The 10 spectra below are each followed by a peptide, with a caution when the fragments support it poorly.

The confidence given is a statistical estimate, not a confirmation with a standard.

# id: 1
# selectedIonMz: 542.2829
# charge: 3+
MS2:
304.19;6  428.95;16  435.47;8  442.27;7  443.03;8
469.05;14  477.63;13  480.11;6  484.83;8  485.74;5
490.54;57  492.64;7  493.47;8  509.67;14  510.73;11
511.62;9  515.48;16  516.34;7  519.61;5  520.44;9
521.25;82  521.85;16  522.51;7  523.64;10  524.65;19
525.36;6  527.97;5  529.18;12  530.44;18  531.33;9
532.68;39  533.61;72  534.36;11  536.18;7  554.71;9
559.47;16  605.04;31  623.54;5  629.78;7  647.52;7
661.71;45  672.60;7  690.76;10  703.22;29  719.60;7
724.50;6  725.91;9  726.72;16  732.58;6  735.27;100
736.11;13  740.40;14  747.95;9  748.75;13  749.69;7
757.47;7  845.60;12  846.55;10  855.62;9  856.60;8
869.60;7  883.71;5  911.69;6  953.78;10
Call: GVM(ox)LTHANIIHQM(ox)K
ID confidence: tentative
Matched peaks:
y4+: 559.47
y9++: 554.71
y10++ +T: 605.04
y11++ +L: 661.71
y12++ +M(ox): 735.27
y12+++: 490.54
b3+ +GVM(ox): 304.19
b10++: 533.61

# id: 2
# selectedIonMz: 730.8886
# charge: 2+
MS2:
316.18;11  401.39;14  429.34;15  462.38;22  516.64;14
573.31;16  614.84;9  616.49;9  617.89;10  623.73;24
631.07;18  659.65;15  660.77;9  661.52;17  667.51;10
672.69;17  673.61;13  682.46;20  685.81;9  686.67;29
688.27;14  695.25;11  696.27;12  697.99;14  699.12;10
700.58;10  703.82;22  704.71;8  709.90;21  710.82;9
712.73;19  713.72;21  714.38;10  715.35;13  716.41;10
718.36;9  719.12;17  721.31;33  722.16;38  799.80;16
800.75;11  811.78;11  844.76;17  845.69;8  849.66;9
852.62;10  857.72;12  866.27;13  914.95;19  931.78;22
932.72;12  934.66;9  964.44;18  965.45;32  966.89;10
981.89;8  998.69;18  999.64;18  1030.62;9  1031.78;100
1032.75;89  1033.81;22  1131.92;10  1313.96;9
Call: none found

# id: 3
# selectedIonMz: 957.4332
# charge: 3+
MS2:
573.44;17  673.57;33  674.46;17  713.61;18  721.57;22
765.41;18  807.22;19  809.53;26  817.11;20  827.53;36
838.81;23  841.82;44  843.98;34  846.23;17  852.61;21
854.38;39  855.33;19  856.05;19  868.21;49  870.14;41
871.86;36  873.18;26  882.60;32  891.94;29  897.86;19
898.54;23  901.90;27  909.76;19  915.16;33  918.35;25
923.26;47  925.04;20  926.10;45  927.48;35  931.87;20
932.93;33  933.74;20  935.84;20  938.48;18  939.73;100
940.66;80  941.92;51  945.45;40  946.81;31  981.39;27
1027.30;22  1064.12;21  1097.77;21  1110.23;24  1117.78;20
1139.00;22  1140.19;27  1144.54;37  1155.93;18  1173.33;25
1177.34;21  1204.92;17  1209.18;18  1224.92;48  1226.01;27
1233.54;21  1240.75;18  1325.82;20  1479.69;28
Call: no reliable match

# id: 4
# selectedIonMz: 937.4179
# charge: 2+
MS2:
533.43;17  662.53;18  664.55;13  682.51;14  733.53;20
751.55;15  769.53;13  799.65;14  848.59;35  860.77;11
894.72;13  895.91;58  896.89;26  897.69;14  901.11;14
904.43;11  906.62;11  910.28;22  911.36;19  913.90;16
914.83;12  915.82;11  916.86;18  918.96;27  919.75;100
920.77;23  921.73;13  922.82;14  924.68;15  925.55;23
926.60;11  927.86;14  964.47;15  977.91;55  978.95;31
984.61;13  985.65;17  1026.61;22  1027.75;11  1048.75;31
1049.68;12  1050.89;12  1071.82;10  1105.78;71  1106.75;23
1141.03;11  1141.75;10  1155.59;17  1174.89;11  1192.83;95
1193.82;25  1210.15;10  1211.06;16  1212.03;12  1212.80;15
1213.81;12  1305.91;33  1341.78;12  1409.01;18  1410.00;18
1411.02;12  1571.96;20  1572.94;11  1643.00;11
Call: not identified

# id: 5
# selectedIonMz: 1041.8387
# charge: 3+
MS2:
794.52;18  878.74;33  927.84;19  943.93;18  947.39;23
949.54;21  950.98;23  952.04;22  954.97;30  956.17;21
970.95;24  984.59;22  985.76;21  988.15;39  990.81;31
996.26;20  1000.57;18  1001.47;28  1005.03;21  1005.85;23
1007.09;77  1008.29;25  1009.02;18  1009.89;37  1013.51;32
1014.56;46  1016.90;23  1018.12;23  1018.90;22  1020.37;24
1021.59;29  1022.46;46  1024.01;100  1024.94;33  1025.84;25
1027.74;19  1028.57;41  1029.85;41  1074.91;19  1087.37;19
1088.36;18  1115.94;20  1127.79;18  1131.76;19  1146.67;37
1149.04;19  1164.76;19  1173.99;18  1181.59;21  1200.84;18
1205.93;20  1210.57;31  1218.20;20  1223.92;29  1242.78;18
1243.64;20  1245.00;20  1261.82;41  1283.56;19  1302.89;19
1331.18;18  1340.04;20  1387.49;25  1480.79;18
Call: QMVTVFGMSEIGPWSLVDPSAQGGDVIM(ox)R
ID confidence: speculative
Matched peaks:
y11+: 1146.67
y12+ +D: 1261.82
y21++: 1115.94
y24++ +FGM: 1283.56
b11+: 1223.92

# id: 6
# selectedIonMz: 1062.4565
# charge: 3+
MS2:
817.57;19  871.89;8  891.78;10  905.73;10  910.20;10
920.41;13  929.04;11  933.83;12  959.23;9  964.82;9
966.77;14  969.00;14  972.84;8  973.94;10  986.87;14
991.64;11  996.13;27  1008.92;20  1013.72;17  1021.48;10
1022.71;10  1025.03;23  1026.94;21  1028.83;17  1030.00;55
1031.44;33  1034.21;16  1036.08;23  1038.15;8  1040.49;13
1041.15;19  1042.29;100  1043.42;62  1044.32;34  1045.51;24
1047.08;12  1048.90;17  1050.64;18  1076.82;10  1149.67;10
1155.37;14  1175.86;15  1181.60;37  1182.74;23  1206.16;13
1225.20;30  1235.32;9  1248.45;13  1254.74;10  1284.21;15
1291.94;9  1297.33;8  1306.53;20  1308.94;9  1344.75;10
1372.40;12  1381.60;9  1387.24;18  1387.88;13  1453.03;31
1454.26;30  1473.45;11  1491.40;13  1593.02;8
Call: unassigned

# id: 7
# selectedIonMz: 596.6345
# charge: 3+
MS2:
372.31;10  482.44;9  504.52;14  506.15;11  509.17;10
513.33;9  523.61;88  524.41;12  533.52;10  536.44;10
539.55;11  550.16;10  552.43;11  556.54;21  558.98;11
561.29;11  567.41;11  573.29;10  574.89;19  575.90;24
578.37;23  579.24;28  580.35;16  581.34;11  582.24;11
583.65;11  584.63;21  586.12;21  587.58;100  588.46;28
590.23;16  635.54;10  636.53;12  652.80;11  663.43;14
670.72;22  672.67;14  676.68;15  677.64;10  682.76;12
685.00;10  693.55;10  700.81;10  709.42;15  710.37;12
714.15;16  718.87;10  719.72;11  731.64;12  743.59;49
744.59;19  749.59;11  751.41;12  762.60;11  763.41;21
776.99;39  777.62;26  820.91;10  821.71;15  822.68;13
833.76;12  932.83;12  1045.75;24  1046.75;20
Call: unknown

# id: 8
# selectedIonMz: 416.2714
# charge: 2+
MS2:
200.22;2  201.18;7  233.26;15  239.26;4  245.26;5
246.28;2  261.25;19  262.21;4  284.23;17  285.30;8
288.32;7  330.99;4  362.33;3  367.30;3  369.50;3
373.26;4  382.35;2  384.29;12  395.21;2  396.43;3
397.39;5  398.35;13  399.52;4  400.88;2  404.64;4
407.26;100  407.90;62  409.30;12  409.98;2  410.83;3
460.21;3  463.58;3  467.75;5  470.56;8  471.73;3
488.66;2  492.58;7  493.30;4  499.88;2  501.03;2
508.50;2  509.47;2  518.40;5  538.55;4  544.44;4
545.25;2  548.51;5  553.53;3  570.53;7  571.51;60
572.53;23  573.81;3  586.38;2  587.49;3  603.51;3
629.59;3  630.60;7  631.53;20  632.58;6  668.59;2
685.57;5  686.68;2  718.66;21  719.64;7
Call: IFTPLLK
ID confidence: good
Matched peaks:
y4+: 470.56
y5+ +T: 571.51
y6+ +F: 718.66
b2+ +IF: 261.25
b3+ +T: 362.33
b6+ +PLL: 685.57
y5-H2O+: 553.53
a2+: 233.26
precursor-H2O++: 407.26
y4+ M+1: 471.73
b6+ M+1: 686.68
y6+ M+1: 719.64

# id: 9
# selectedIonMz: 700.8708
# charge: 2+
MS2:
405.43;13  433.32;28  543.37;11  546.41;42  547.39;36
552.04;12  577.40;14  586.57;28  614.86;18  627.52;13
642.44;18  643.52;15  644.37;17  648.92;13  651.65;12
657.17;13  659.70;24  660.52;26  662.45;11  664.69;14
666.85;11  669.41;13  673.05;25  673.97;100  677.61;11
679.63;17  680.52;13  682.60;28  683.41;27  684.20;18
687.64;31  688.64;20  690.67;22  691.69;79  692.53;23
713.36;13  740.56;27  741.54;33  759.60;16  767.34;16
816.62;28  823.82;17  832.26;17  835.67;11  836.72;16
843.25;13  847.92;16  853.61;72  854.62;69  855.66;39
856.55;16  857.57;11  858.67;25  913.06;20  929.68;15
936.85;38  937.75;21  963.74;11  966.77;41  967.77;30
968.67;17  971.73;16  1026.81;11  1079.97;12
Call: unidentified

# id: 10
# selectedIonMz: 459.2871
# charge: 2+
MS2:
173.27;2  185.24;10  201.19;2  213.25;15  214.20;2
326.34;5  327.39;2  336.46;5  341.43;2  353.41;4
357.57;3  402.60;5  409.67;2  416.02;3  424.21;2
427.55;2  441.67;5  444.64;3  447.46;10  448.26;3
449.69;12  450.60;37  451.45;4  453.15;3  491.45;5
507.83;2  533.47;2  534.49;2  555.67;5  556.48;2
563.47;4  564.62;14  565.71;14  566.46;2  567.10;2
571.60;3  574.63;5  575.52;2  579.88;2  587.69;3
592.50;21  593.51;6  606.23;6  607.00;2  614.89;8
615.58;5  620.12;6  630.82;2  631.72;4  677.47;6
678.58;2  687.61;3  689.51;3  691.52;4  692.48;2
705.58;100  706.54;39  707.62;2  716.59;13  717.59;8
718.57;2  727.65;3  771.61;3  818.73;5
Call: VLLTTSGVK
ID confidence: good
Matched peaks:
y5+: 491.45
y6+ +T: 592.50
y7+ +L: 705.58
y8+ +L: 818.73
b2+ +VL: 213.25
b3+ +L: 326.34
b4+ +T: 427.55
b6+ +TS: 615.58
b8+ +GV: 771.61
y7-H2O+: 687.61
a2+: 185.24
precursor-H2O++: 450.60
y6+ M+1: 593.51
y7+ M+1: 706.54

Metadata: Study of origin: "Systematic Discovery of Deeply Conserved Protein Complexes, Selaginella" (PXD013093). Organism: Selaginella moellendorffii. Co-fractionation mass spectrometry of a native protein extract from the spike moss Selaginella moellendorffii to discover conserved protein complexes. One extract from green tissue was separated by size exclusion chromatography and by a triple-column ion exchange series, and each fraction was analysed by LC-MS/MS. Cleavage enzyme: trypsin. The experiment used Orbitrap Fusion Lumos as its mass spectrometer. MS2 resolution: low (0.5 m/z tolerance).